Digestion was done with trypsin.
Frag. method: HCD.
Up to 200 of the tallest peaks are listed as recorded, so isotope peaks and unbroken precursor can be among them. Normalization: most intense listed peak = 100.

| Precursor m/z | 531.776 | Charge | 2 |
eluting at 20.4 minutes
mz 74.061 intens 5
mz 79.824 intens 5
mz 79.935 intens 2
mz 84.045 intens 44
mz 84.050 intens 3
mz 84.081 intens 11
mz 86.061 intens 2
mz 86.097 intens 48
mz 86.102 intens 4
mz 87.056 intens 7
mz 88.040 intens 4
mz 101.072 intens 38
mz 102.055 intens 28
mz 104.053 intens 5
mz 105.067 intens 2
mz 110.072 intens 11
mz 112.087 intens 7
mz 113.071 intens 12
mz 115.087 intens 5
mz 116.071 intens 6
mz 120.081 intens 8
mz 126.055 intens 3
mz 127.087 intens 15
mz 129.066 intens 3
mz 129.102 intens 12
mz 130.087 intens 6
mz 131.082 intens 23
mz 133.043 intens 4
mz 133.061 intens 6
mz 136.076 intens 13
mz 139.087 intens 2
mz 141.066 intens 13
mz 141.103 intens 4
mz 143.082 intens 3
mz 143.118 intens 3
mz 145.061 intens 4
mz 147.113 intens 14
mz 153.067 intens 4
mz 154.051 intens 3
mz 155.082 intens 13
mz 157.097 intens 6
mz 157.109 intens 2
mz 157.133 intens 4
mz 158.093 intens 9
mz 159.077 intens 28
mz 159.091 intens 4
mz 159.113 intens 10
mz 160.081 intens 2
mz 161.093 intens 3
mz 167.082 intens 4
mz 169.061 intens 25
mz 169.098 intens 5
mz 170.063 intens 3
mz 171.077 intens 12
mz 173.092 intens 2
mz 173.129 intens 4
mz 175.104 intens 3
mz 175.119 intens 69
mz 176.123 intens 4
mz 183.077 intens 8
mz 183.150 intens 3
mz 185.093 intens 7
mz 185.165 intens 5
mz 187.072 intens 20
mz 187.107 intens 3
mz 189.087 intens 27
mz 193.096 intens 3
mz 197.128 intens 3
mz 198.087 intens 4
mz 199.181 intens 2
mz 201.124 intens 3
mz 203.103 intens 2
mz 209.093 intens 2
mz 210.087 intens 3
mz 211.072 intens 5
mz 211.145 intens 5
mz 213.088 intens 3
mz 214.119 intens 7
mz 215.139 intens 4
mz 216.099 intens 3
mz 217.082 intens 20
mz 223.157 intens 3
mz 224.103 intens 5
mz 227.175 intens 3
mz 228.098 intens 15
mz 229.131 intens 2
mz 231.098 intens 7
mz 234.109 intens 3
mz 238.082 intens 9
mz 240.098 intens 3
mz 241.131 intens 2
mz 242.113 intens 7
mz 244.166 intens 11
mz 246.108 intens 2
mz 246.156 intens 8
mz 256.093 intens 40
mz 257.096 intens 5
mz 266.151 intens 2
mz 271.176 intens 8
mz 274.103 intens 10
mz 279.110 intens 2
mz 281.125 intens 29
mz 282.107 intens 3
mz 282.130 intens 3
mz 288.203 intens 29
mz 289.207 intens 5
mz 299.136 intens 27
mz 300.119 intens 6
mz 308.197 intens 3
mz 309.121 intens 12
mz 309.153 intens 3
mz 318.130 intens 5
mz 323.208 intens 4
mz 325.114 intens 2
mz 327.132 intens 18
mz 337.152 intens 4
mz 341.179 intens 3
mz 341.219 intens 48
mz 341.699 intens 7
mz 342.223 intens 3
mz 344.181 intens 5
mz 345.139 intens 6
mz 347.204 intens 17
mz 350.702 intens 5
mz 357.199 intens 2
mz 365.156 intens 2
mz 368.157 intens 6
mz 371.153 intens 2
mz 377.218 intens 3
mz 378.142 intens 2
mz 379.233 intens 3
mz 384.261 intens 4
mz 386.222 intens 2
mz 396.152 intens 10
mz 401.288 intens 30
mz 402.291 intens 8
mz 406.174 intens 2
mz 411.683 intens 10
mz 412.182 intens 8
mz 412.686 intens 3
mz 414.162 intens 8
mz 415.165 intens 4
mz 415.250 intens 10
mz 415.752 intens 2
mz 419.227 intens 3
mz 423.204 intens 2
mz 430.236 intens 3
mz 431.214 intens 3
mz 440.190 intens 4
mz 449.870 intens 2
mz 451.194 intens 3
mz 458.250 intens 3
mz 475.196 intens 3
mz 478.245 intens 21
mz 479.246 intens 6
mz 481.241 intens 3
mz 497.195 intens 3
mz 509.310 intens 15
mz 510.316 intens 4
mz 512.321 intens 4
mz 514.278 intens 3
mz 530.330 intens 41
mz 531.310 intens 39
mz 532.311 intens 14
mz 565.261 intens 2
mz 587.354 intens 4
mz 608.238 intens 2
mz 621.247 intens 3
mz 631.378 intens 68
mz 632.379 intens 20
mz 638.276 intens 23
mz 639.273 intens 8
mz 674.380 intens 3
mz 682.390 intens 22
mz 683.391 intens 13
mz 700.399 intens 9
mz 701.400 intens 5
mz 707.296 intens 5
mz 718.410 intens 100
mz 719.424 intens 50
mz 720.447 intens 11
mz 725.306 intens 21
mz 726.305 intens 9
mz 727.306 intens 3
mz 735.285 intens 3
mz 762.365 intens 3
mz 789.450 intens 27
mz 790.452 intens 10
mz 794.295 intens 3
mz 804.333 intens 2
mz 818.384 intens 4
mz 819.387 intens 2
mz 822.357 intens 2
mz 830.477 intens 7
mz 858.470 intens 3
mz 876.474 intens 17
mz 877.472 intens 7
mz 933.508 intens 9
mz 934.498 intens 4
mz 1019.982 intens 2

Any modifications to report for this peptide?
No, none.

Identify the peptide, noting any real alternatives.
EGSASTEILR
How sure: 99%

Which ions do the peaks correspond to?
y6 = 718.410; y1 = 175.119; y5 = 631.378; imm. L/I = 86.097; imm. E-H2O = 84.045; b3-H2O = 256.093; y3 = 401.288; y2 = 288.203; a1 = 102.055; a2 = 159.077; y7 = 789.450; internal ST = 189.087; b2-H2O = 169.061; b2 = 187.072; y5 isotope = 632.379; b4-H2O = 327.132; y8 = 876.474; internal ST-H2O = 171.077; b3 = 274.103; y7 isotope = 790.452; y1-NH3 = 158.093; y9 = 933.508; y6-H2O = 700.399; y3 isotope = 402.291; b5-H2O = 414.162; y2-NH3 = 271.176; imm. R-NH3 = 112.087; y8 isotope = 877.472; internal TE = 231.098; b4 = 345.139; internal STE-H2O = 300.119; y6-H2O isotope = 701.400; imm. T = 74.061; y6-H2O 2+ = 350.702; internal STE = 318.130; y2 isotope = 289.207; internal TEI = 344.181; b3-H2O isotope = 257.096; y1 isotope = 176.123; y4-H2O = 512.321; internal GSA-H2O = 198.087; b5-H2O isotope = 415.165; y3-NH3 = 384.261; internal GS = 145.061; y8-H2O = 858.470; b2-H2O isotope = 170.063; y9-H2O 2+ = 458.250; internal GSA = 216.099; internal IL = 227.175; internal STEI = 431.214; internal TE-H2O = 213.088; internal ST-CO = 161.093; a3 = 246.108; internal IL-CO = 199.181; a2 isotope = 160.081; y7-H2O 2+ = 386.222; internal TE-CO = 203.103; y1-H2O = 157.109

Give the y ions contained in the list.
y1, y2, y3, y5, y6, y7, y8 and y9.

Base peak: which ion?
m/z 718.410 is assigned as y6, that is, the last 6 residues (STEILR), charge 1+.

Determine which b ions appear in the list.
b2, b3 and b4.

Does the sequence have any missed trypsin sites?
Count: 0.